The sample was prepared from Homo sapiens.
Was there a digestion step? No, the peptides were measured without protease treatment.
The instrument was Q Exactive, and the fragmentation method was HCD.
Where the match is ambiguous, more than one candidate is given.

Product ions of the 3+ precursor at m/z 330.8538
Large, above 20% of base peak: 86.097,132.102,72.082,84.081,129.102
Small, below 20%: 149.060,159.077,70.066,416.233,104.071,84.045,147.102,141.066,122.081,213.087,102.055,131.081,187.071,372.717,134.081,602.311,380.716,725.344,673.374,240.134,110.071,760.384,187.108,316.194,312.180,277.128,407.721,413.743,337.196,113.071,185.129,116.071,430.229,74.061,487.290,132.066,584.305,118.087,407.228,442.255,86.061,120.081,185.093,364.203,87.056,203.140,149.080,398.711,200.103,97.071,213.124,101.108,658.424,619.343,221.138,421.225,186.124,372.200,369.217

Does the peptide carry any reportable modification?
Nope.

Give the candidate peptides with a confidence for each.
KETKDVSAL
Confidence: very likely, 95%

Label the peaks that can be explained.
86.097  imm(L/I)
132.102  y1
72.082  imm(V)
84.081  imm(K-NH3)
159.077  int(SA)
84.045  imm(E-H2O)
141.066  int(SA-H2O)
102.055  imm(E)
131.081  int(SA-CO)
602.311  b5
240.134  b2-H2O
187.108  int(VS)
185.129  y2-H2O
430.229  b8^2+
74.061  imm(T)
487.290  b4
584.305  b5-H2O
203.140  y2
101.108  a1
421.225  b8-H2O^2+